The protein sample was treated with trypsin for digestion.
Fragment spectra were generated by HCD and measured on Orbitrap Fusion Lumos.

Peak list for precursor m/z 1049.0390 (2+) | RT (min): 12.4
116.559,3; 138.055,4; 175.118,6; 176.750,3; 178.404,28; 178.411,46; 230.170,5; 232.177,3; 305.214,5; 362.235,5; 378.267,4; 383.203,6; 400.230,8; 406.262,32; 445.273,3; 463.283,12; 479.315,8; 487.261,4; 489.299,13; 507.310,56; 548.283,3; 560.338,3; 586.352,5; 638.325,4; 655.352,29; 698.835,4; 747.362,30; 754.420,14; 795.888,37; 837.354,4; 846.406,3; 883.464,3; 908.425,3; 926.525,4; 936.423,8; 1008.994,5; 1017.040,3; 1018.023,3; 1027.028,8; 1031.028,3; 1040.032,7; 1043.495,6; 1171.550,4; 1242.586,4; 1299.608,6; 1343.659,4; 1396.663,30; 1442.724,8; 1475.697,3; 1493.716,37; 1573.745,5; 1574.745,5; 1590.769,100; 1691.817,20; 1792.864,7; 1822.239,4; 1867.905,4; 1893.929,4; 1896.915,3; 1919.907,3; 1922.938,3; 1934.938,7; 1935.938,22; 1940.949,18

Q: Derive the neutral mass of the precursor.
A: A neutral mass of 2096.063 Da follows from (m/z − 1.00728) × 2.

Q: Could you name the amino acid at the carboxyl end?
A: That is arginine (R).

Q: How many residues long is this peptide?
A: Residue count: 17.

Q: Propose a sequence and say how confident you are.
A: (tmtpro)-TTPPPGAQC(cam)EVPASPQR, 99%

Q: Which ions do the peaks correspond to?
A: 175.118 -> y1, 305.214 -> whole tag, 378.267 -> a1, 383.203 -> y3-NH3, 400.230 -> y3, 406.262 -> b1, 479.315 -> a2, 487.261 -> y4, 489.299 -> b2-H2O, 507.310 -> b2, 548.283 -> int(PPPGAQ), 586.352 -> b3-H2O, 638.325 -> y6-NH3, 655.352 -> y6, 698.835 -> y13^2, 747.362 -> y14^2, 754.420 -> y7, 795.888 -> y15^2, 846.406 -> y16^2, 883.464 -> y8, 926.525 -> b7, 1040.032 -> precursor-H2O^2, 1043.495 -> y9, 1171.550 -> y10, 1242.586 -> y11, 1299.608 -> y12, 1343.659 -> b10, 1396.663 -> y13, 1442.724 -> b11, 1475.697 -> y14-H2O, 1493.716 -> y14, 1573.745 -> y15-NH3, 1574.745 -> y15-NH3 isotope, 1590.769 -> y15, 1691.817 -> y16

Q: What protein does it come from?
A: Polyadenylate-binding protein-interacting protein 1 (PAIP1, Q9H074), residues 64 to 80.